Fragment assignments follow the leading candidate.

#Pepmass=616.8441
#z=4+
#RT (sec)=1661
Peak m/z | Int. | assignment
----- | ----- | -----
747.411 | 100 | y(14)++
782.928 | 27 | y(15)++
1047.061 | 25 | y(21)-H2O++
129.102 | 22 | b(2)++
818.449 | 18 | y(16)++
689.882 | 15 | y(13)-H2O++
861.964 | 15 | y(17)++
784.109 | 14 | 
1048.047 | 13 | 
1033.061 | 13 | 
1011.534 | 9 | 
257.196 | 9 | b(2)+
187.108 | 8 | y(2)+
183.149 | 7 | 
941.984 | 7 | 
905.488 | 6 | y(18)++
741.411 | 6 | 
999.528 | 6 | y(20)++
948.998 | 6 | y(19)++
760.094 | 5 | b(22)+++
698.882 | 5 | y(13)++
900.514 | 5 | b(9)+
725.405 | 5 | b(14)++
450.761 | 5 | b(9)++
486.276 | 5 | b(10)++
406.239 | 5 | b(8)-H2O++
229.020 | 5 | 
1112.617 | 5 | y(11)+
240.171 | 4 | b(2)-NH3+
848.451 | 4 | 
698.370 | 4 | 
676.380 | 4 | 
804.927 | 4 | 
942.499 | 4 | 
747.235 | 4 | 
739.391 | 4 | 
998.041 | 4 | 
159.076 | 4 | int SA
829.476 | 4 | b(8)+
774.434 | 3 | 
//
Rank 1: KKPLTSSSAAPQRPISTQRTAAAP
Conf.: almost certain
Precursor error: -3.4 ppm
Intensity explained: 74%
Bond coverage: 12 of 23
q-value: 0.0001
Source protein: Microtubule-associated protein RP/EB family member 1 (MAPRE1, Q15691)
Residues: 150-173
Species: Homo sapiens
Precursor neutral mass: 2463.347 Da

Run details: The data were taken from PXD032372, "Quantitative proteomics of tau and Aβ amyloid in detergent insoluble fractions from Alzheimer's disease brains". The sample is from Homo sapiens. The digest was prepared with Lys-N. MS instrument: Orbitrap Eclipse | fragmentation: HCD.